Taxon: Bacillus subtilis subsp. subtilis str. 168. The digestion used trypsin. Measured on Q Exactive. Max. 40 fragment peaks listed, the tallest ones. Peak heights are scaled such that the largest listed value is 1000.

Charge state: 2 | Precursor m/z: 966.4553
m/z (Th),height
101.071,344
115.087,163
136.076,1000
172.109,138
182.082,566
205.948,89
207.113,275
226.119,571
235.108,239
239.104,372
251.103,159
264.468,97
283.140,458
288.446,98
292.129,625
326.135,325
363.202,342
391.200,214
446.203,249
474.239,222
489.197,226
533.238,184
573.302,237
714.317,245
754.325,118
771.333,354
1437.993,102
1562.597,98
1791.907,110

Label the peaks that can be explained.
y1 182.082; y2 239.104; y3 326.135; y4 489.197; y6 714.317; y7 771.333; b2 235.108; b3 292.129; b4 391.200; b6-H2O 573.302; a2 207.113; a4 363.202; int(PQ) 226.119; int(YS) 251.103; int(GPQ) 283.140; int(GPQY) 446.203; int(PQYSG) 533.238; Imm-Q 101.071; Imm-Y 136.076

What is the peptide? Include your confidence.
- SFGVSIVEGGDIGPQYSGY, high, 99%

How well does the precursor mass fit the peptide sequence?
Calculated m/z 966.4547 implies an error of +0.6 ppm.

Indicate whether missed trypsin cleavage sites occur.
There are none.